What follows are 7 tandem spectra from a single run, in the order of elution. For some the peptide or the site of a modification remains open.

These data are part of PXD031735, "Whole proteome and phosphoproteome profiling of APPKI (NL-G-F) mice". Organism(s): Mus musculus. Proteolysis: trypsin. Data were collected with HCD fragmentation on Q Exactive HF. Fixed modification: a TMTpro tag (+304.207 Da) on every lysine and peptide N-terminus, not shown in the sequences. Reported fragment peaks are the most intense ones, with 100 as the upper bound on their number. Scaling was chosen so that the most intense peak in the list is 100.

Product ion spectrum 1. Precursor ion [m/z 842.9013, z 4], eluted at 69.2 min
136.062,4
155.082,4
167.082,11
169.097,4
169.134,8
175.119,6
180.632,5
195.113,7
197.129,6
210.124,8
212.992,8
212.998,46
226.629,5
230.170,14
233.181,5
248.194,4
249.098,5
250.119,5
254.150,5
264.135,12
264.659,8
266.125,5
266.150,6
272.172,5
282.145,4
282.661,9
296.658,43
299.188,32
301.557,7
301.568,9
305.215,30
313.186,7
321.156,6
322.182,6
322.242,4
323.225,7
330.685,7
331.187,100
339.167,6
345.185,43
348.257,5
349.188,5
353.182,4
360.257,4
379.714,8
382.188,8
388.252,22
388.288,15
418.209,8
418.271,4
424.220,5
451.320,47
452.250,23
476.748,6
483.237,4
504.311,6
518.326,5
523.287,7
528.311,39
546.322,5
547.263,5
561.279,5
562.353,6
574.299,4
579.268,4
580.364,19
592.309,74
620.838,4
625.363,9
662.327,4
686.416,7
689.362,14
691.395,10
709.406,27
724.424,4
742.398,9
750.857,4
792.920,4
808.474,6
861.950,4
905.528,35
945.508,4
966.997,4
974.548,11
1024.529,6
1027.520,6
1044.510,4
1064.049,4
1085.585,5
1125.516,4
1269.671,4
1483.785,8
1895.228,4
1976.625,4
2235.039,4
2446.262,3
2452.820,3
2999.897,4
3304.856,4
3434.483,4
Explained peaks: 451.320 y1; 580.364 y2; 709.406 y3; 808.474 y4; 905.528 y5; 452.250 b1; 523.287 b2; 562.353 y2-H2O; 691.395 y3-H2O; 974.548 y6-H3PO4; 1483.785 y10-H3PO4; 742.398 y10-H3PO4++; 792.920 y11-H3PO4++; 1024.529 y16-H3PO4++; 592.309 b3-H3PO4; 689.362 b4-H3PO4; 1027.520 b8-H3PO4; 264.135 PPS-H2O internal; 282.145 PPS internal; 339.167 PPSG internal; 353.182 PPSA internal; 382.188 PFH internal; 424.220 PPSAA internal; 483.237 HTPF internal; 561.279 PPSAAH internal; 305.215 tag ion
Putative peptide: M(+15.99)AS(+79.97)PPPSGPPSAAHTPFHQS(+79.97)PVEEK isolated at M+1 - 99%
Protein match: Microtubule-associated protein 1A (Map1a, Q9QYR6)

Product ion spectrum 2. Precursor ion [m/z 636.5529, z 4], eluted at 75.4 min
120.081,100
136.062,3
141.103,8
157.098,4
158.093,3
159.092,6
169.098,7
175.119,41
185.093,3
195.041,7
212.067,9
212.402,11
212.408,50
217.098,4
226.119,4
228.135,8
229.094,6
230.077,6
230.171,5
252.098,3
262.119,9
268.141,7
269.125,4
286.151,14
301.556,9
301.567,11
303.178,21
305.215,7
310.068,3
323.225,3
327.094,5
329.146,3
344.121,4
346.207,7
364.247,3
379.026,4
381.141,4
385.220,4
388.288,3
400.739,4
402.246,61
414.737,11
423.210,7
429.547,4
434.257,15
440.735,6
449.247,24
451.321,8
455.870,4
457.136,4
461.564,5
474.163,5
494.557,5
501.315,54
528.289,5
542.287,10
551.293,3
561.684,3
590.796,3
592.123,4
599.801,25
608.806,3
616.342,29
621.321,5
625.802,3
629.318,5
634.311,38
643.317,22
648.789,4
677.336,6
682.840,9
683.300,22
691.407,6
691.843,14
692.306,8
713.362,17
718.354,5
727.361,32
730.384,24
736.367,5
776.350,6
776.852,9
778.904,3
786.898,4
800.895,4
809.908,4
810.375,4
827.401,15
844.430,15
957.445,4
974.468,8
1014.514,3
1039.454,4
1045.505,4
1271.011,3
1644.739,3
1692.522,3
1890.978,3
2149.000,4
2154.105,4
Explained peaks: 175.119 y1; 303.178 y2; 402.246 y3; 501.315 y4; 616.342 y5; 730.384 y6; 844.430 y7; 434.257 b1; 691.407 b3; 346.207 b3++; 414.737 b4++; 648.789 b7++; 692.306 b8++; 776.350 b10++; 158.093 y1-NH3; 286.151 y2-NH3; 385.220 y3-NH3; 713.362 y6-NH3; 827.401 y7-NH3; 974.468 y8-NH3; 1045.505 y9-NH3; 449.247 b5-H3PO4++; 542.287 b6-H3PO4++; 599.801 b7-H3PO4++; 643.317 b8-H3PO4++; 683.300 b8-H2O++; 691.843 b9-H3PO4++; 727.361 b10-H3PO4++; 800.895 b11-H3PO4++; 141.103 PA-CO internal; 157.098 SP-CO internal; 169.098 PA internal; 185.093 SP internal; 228.135 VQ internal; 229.094 NN internal; 230.077 ND internal; 262.119 FN internal; 329.146 NDV internal; 344.121 NND internal; 120.081 imm F; 159.092 imm W; 305.215 tag ion; 776.852 b10++ isotope
Putative peptide: ETRHS(+79.97)WDSPAFNNDVVQR isolated at M+1 - 99%
Protein match: IQ motif and SEC7 domain-containing protein 2 (Iqsec2, Q5DU25)

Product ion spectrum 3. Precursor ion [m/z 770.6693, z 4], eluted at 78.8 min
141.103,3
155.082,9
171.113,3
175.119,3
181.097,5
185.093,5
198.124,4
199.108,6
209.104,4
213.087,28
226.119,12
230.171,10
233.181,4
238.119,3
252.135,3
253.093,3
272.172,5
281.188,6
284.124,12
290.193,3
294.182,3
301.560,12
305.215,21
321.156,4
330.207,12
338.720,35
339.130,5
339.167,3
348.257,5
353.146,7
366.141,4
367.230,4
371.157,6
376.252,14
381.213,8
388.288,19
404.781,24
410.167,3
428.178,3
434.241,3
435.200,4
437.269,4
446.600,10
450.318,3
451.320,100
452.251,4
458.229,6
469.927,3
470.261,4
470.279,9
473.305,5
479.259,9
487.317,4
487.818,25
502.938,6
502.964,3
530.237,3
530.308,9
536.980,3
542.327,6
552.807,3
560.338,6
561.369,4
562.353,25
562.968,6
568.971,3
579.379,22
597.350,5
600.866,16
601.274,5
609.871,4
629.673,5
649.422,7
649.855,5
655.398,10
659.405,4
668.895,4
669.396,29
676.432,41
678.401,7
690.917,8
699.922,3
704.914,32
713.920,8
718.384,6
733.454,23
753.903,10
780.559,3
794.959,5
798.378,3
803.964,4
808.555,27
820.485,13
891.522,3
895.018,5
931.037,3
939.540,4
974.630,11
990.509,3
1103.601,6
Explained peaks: 451.320 y1; 579.379 y2; 290.193 y2++; 676.432 y3; 338.720 y3++; 733.454 y4; 367.230 y4++; 820.485 y5; 891.522 y6; 1103.601 y8; 376.252 b1; 808.555 b2; 404.781 b2++; 649.855 b6++; 718.384 b7++; 479.259 b7+++; 753.903 b8++; 502.938 b8+++; 568.971 b10+++; 561.369 y2-H2O; 562.353 y2-NH3; 659.405 y3-NH3; 330.207 y3-NH3++; 974.630 b4-H3PO4; 487.818 b4-H3PO4++; 600.866 b6-H3PO4++; 669.396 b7-H3PO4++; 704.914 b8-H3PO4++; 803.964 b10-H3PO4++; 939.540 b13-H3PO4++; 348.257 a1; 780.559 a2; 155.082 GP internal; 171.113 PT-CO internal; 181.097 PT-H2O internal; 185.093 PD-CO internal; 198.124 PQ-CO internal; 199.108 PT internal; 209.104 HA internal; 213.087 PD internal; 226.119 PQ internal; 284.124 APD internal; 371.157 SAPD internal; 428.178 PDASG internal; 435.200 PEHA internal; 470.261 PTISA internal; 305.215 tag ion
Putative peptide: AKPS(+79.97)PEHAPTISAPDASGPQK isolated at M+1 - 99%
Protein match: Peroxisomal biogenesis factor 19 (Pex19, Q8VCI5)

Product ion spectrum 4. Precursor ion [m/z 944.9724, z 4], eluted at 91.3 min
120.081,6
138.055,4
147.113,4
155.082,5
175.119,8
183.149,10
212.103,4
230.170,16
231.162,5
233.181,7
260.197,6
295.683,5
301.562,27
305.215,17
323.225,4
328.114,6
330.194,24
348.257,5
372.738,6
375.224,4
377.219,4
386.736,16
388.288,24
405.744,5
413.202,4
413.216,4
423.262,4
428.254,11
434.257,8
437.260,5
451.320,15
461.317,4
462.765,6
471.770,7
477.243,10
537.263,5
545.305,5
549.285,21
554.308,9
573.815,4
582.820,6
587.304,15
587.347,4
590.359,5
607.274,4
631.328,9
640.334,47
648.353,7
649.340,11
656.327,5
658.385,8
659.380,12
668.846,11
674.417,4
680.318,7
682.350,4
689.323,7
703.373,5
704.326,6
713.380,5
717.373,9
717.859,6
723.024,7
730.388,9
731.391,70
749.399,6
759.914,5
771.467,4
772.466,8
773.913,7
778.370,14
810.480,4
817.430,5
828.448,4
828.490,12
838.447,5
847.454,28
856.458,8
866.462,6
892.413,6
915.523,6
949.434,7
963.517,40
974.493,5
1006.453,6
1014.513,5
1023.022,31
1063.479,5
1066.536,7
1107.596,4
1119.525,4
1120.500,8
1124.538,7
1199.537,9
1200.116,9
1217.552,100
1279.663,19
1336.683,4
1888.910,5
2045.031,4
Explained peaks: 175.119 y1; 537.263 y5; 778.370 y8; 892.413 y10; 949.434 y11; 1006.453 y12; 1063.479 y13; 1120.500 y14; 1217.552 y15; 974.493 y20++; 2045.031 y21; 1023.022 y21++; 682.350 y21+++; 1066.536 y22++; 1200.116 y25++; 461.317 b1; 231.162 b1++; 590.359 b2; 295.683 b2++; 689.323 b9++; 607.274 y6-NH3; 1199.537 y15-H2O; 1014.513 y21-NH3++; 659.380 b3-H2O; 330.194 b3-H2O++; 772.466 b4-H2O; 386.736 b4-H2O++; 437.260 b5-H3PO4++; 477.243 b5-H2O++; 554.308 b7-H3PO4++; 582.820 b8-H3PO4++; 1279.663 b9-H3PO4; 640.334 b9-H3PO4++; 680.318 b9-H2O++; 1336.683 b10-H3PO4; 668.846 b10-H3PO4++; 717.373 b11-H3PO4++; 773.913 b12-H3PO4++; 817.430 b13-H3PO4++; 155.082 GP internal; 212.103 PGG internal; 674.417 GPSK internal; 771.467 PSKPG internal; 828.490 PGGPSK internal; 120.081 imm F; 305.215 tag ion
Putative peptide: RESLT(+79.97)SFGN(+0.98)GPLSPGGPSKPGGGGGGPGSSSTSR isolated at M+1 - 90%
Protein match: Inositol 1,4,5-trisphosphate-gated calcium channel ITPR1 (Itpr1, P11881)

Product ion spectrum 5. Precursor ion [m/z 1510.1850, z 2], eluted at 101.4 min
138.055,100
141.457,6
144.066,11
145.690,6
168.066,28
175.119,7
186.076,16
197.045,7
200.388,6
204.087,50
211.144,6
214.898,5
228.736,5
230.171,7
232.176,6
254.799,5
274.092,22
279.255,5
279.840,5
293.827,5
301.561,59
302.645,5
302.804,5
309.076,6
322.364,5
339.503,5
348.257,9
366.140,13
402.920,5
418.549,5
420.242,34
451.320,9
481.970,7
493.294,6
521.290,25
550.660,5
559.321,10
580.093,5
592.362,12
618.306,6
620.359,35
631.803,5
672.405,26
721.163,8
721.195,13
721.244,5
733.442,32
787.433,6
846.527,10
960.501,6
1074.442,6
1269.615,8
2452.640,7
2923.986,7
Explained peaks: 175.119 y1; 559.321 y5; 672.405 y6; 787.433 y7; 1269.615 y11; 420.242 b1; 521.290 b2; 620.359 b3; 733.442 b4; 846.527 b5; 493.294 a2; 592.362 a3
Putative peptide: DTVIIVS(+79.97)EPS(+79.97)EDEESHDLPSVTR isolated at M+1 - 85%
Protein match: SWI/SNF-related matrix-associated actin-dependent regulator of chromatin subfamily A containing DEAD/H box 1 (Smarcad1, Q04692)

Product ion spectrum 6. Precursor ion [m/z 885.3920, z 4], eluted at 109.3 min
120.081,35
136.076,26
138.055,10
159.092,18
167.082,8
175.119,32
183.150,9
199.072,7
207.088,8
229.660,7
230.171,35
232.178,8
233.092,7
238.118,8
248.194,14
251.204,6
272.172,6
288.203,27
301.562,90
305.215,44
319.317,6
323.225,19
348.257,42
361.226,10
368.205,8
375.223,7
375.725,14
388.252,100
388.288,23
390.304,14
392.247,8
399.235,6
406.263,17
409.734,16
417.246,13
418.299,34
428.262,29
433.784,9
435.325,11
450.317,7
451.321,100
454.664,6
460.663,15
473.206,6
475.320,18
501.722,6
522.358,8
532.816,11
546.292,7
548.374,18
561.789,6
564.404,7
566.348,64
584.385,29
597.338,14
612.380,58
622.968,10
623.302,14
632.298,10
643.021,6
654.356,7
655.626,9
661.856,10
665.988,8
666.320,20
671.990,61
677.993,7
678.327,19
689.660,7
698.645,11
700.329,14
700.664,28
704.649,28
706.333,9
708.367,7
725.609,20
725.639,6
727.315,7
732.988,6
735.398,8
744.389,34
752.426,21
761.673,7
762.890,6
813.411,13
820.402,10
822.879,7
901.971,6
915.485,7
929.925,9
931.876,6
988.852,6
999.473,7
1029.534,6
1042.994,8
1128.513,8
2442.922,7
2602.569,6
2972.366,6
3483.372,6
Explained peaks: 451.321 y1; 566.348 y2; 752.426 y3; 915.485 y4; 1029.534 y5; 418.299 b1; 475.320 b2; 612.380 b3; 375.223 b4++; 735.398 y3-NH3; 368.205 y3-NH3++; 678.327 y8-NH3++; 409.734 b5-H3PO4++; 999.473 b6-H2O; 822.879 b13-H3PO4++; 390.304 a1; 584.385 a3; 136.076 imm Y; 159.092 imm W; 305.215 tag ion; 375.725 b4++ isotope
Putative peptide: IGHHS(+79.97)TSDDSSAYRS(+79.97)VDEVNYWDK isolated at M+2 - 25%; IGHHS(+79.97)T(+79.97)SDDSSAYRSVDEVNYWDK isolated at M+2 - 25%; IGHHS(+79.97)TS(+79.97)DDSSAYRSVDEVNYWDK isolated at M+2 - 10%; IGHHS(+79.97)TSDDS(+79.97)SAYRSVDEVNYWDK isolated at M+2 - 5%
The doubt is over which residue is modified.

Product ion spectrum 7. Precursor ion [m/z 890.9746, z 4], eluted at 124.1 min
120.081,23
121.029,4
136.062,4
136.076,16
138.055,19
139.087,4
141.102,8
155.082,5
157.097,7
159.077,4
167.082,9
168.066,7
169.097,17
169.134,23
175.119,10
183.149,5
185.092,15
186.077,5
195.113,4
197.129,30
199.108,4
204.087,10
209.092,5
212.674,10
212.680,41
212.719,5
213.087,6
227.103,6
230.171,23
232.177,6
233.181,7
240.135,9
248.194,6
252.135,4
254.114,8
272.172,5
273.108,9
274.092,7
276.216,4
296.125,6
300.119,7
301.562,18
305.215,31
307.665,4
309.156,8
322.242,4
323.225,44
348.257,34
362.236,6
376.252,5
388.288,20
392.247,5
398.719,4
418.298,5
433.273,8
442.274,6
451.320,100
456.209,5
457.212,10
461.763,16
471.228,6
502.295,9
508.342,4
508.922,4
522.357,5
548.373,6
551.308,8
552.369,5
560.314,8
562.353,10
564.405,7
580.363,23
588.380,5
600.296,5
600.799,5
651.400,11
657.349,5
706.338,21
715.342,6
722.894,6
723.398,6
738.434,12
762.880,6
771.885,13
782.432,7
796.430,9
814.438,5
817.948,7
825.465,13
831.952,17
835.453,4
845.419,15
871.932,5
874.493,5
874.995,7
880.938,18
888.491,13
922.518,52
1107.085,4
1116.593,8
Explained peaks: 451.320 y1; 580.363 y2; 651.400 y3; 738.434 y4; 825.465 y5; 922.518 y6; 461.763 y6++; 600.296 b8++; 715.342 b10++; 771.885 b11++; 845.419 b12++; 880.938 b13++; 562.353 y2-H2O; 835.453 y14-NH3++; 551.308 b8-H3PO4++; 706.338 b10-H2O++; 722.894 b11-H3PO4++; 762.880 b11-H2O++; 796.430 b12-H3PO4++; 831.952 b13-H3PO4++; 871.932 b13-H2O++; 888.491 b14-H3PO4++; 240.135 PAA internal; 456.209 PAASE internal; 120.081 imm F; 305.215 tag ion; 600.799 b8++ isotope; 723.398 b11-H3PO4++ isotope
Putative peptide: RRGSGS(+79.97)VDETLFALPAASEPVIPSSAEK isolated at M+1 - 60%; RRGS(+79.97)GSVDETLFALPAASEPVIPSSAEK isolated at M+1 - 15%; RRGSGSVDET(+79.97)LFALPAASEPVIPSSAEK isolated at M+1 - 15%
The doubt is over which residue is modified.
Protein match: Reticulon-4 (Rtn4, Q99P72)